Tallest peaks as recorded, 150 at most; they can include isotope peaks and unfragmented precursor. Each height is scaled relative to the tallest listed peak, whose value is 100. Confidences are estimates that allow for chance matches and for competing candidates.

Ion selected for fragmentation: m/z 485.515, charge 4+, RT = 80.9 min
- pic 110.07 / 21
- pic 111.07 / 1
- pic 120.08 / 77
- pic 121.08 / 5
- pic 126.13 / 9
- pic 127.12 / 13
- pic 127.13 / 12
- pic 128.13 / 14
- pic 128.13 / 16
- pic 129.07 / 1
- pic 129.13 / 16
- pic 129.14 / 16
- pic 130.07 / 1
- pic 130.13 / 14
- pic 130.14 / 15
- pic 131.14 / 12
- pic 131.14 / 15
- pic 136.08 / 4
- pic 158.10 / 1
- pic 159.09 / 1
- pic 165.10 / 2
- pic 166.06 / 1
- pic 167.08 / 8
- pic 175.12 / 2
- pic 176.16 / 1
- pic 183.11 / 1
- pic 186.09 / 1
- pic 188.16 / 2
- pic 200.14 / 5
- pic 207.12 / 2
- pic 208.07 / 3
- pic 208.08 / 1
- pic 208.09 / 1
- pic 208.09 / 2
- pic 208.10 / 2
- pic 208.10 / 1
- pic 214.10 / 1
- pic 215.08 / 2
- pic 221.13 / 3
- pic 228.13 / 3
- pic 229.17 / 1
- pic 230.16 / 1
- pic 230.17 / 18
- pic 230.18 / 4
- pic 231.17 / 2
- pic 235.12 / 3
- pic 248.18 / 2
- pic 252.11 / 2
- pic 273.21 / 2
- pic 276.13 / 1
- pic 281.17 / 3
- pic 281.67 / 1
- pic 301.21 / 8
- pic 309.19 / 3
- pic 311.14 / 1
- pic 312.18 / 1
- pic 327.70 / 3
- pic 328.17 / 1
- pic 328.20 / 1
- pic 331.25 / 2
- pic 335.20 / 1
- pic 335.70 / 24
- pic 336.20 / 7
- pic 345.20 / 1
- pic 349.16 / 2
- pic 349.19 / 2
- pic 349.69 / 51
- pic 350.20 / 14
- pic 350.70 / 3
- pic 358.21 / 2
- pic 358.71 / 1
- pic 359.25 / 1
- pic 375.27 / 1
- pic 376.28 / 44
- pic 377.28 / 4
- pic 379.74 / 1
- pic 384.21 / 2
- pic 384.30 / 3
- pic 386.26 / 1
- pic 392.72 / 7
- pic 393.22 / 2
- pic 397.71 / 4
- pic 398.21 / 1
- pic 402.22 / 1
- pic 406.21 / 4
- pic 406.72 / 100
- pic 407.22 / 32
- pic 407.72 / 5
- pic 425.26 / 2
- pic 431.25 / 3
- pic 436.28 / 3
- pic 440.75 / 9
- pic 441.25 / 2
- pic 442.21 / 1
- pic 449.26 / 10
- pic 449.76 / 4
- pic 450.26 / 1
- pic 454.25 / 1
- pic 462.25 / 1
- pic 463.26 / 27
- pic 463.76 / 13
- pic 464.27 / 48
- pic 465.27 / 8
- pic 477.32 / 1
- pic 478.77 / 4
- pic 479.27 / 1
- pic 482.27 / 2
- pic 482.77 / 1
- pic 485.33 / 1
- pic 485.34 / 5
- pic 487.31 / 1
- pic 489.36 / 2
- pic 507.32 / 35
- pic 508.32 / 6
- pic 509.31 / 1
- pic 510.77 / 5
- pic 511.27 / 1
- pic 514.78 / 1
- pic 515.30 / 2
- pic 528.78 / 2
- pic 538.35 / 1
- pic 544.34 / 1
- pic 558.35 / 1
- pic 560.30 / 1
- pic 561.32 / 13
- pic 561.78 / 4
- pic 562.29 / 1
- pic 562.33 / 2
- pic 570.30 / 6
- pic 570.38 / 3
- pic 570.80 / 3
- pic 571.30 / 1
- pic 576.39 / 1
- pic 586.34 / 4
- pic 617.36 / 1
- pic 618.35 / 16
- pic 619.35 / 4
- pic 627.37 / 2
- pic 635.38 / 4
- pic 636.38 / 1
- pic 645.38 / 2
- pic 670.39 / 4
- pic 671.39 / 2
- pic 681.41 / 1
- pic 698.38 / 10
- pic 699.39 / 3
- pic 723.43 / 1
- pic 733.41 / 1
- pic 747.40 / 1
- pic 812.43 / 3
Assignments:
y1 +K(tmt)	376.28
y2 +M	507.32
y3 +Q	635.38
b1 +(tmt)-A	301.21
b2 +Y	464.27
b3 +P	561.32
b4 +H	698.38
b4^2	349.69
b5 +N	812.43
b5^2	406.72
b6^2 +L	463.26
b7^2 +M	528.78
y1-NH3	359.25
y3-H2O	617.36
y3-NH3	618.35
b5-H2O^2	397.71
b6-H2O^2	454.25
b8-H2O^2	570.30
a1	273.21
a2	436.28
a4	670.39
NL-CO internal	200.14
PH-CO internal	207.12
NL internal	228.13
PH internal	235.12
HN internal	252.11
FQ internal	276.13
PHN internal	349.16
PHNL internal	462.25
immonium H	110.07
immonium F	120.08
immonium Y	136.08
tag ion	230.17
tag reporter	126.13
tag reporter	127.12
tag reporter	127.13
tag reporter	128.13
tag reporter	128.13
tag reporter	129.13
tag reporter	129.14
tag reporter	130.13
tag reporter	130.14
tag reporter	131.14
tag reporter	131.14
immonium H M+1	111.07
immonium F M+1	121.08
tag ion M+1	231.17
b4^2 M+1	350.20
b4^2 M+2	350.70
y1 M+1	377.28
b5-H2O^2 M+1	398.21
b5^2 M+1	407.22
b5^2 M+2	407.72
b6^2 M+1	463.76
b2 M+1	465.27
y2 M+1	508.32
b3 M+1	562.33
b8-H2O^2 M+1	570.80
b8-H2O^2 M+2	571.30
y3-NH3 M+1	619.35
y3 M+1	636.38
a4 M+1	671.39
b4 M+1	699.39
Peptide matches:
- (tmt)-AYPHNLMTFQMK(tmt) [99%]
Molecular formula: C83[13C]8H141N19[15N]2O21S2
Monoisotopic mass: 1938.0261 Da
Matched intensity: 79%
Protein's organism: Homo sapiens
Precursor neutral mass: 1938.031 Da
Stretches of unproven order: T8-F9

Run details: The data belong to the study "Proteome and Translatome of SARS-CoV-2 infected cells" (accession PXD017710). Sampled organism(s): Homo sapiens. Proteolytic enzyme: trypsin. The peptide ions were fragmented by HCD; the mass spectrometer was Q Exactive HF.